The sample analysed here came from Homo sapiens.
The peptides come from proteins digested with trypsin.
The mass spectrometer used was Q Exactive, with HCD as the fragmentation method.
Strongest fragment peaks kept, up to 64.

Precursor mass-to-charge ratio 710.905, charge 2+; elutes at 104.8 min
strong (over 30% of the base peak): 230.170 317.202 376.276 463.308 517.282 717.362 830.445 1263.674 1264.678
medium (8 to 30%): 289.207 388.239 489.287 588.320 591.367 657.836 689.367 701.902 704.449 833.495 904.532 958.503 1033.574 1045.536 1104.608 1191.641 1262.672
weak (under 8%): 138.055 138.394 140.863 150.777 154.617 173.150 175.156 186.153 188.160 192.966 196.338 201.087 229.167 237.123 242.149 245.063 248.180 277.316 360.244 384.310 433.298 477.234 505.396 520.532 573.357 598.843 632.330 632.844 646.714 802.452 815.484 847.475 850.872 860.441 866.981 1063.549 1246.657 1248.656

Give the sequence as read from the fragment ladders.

Precursor m/z 710.905, charge 2+, neutral mass 1419.795 Da.

y ladder, starting at 19.018 for water plus a proton, read from the C-terminus:
y1 376.276: +357.258 = K(+229.16)
y2 463.308: +87.032 = S
y3 591.367: +128.059 = Q
y4 704.449: +113.082 = L/I
y5 833.495: +129.046 = E
y6 904.532: +71.037 = A
y7 1033.574: +129.042 = E
y8 1104.608: +71.034 = A
Difference between MH+ and the last y ion: 316.19 = S with the terminal +229.16

b series read N-terminus first; origin at a proton (1.007):
b1 317.202: +316.195 = S with the terminal +229.16
b2 388.239: +71.037 = A
b3 517.282: +129.043 = E
b4 588.320: +71.038 = A
b5 717.362: +129.042 = E
b6 830.445: +113.083 = L/I
b7 958.503: +128.058 = Q
b8 1045.536: +87.033 = S
Last b -> MH+ - H2O (whole peptide): 357.26 = K(+229.16)

Spectrum assigned to (tmt)-SAEAELQSK(tmt) (calc. 1419.798 Da). Telling L from I takes more than these masses.

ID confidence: secure, 99%
Peak labels: internal-AE (201.087), cleaved tag (230.170), internal-LQ (242.149), a_1 (289.207), b_1 (317.202), a_2 (360.244), y_1 (376.276), b_2 (388.239), y_2 (463.308), a_3 (489.287), b_3 (517.282), y_3-18 (573.357), b_4 (588.320), y_3 (591.367), a_5 (689.367), precursor-18^2 (701.902), y_4 (704.449), b_5 (717.362), a_6 (802.452), y_5-18 (815.484), b_6 (830.445), y_5 (833.495), y_6 (904.532), b_7 (958.503), y_7 (1033.574), b_8 (1045.536), y_8 (1104.608)